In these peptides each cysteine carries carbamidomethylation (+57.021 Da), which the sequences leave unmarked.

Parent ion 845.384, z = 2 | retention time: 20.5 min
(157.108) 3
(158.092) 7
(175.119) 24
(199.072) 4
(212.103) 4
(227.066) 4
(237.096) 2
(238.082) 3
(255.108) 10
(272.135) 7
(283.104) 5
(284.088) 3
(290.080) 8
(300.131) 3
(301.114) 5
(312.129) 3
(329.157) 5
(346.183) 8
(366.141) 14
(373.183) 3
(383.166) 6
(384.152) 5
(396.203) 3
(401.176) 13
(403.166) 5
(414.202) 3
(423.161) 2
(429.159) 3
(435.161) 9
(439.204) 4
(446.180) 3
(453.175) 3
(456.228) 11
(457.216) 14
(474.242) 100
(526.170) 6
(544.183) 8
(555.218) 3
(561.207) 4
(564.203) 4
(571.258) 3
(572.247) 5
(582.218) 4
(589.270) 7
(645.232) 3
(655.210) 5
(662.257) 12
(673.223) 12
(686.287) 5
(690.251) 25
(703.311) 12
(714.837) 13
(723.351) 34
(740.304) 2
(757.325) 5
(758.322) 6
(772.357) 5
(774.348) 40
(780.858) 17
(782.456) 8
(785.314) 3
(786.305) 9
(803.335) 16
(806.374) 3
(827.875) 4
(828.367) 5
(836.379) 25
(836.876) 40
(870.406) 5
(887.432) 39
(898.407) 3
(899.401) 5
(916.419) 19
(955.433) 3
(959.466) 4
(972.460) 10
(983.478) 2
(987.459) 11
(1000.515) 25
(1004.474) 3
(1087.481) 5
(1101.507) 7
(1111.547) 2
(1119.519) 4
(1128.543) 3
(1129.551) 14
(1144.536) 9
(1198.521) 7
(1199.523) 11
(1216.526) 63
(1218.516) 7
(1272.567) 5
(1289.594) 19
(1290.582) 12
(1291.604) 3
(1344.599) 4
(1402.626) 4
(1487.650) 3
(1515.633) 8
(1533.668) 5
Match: EDRCEIIANDQGNR
Estimated confidence: 0.99
Chemical formula: C65H108N24O27S
Cleavages seen: 12 of 13
Protein's organism: Madurella mycetomatis
Measured neutral mass: 1688.753 Da
Residues whose order the peaks leave open: G12-N13
Ion assignments:
y1: 175.119
y3: 346.183
y4: 474.242
y5: 589.270
y6: 703.311
y7: 774.348
y8: 887.432
y9: 1000.515
y10: 1129.551
y11: 1289.594
y12++: 723.351
y13++: 780.858
b3: 401.176
b4: 561.207
b5: 690.251
b6: 803.335
b7: 916.419
b8: 987.459
b9: 1101.507
b10: 1216.526
b11: 1344.599
b13: 1515.633
b13++: 758.322
y1-H2O: 157.108
y1-NH3: 158.092
y2-NH3: 272.135
y3-NH3: 329.157
y4-H2O: 456.228
y4-NH3: 457.216
y5-H2O: 571.258
y5-NH3: 572.247
y6-NH3: 686.287
y7-NH3: 757.325
y8-NH3: 870.406
y9-NH3: 983.478
y10-H2O: 1111.547
y11-NH3: 1272.567
y12-NH3++: 714.837
y13-NH3++: 772.357
b2-H2O: 227.066
b3-H2O: 383.166
b3-NH3: 384.152
b4-NH3: 544.183
b5-NH3: 673.223
b6-H2O: 785.314
b6-NH3: 786.305
b7-H2O: 898.407
b7-NH3: 899.401
b10-H2O: 1198.521
a3: 373.183
a5: 662.257
a8: 959.466
a13: 1487.650
prec-H2O++: 836.379
prec-NH3++: 836.876
int(CE): 290.080
int(QGN): 300.131
int(AND): 301.114
int(CEI): 403.166
int(RCE): 446.180

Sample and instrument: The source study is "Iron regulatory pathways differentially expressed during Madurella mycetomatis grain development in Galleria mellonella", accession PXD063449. Source organism: Madurella mycetomatis. Recorded for this sample: strain: MM55; material: mycelia; treatment: iron limitation; time: 7 days; medium: iron-deplete yeast nitrogen base with glucose and glutamine, pH 6.5; extract: SDS lysate, FASP tryptic digest. The peptides result from digestion with trypsin. Data were collected with HCD fragmentation on Q Exactive.